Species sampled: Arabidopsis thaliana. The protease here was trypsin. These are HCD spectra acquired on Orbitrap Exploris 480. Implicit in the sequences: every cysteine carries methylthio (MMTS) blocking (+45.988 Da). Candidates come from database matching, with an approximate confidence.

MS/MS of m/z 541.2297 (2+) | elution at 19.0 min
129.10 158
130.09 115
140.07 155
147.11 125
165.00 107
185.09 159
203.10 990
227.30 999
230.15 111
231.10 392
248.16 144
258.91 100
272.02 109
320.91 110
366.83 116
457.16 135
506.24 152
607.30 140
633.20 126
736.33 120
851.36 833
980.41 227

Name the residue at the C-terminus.
The residue is lysine (K).

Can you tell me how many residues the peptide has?
9 residues.

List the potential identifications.
TEDETEETK
Estimated confidence: 0.99

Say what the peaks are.
y1 147.11, y2 248.16, y4 506.24, y5 607.30, y6 736.33, y7 851.36, y8 980.41, b2 231.10, y1-H2O 129.10, y1-NH3 130.09, y2-H2O 230.15, b4-H2O 457.16, a2 203.10

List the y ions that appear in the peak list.
y1, y2, y4, y5, y6, y7 and y8.

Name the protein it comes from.
Small RNA degrading nuclease 3 (SDN3, Q8RXK2), residues 449 to 457; it is shared, with other genes numbering 1.

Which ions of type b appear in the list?
b2.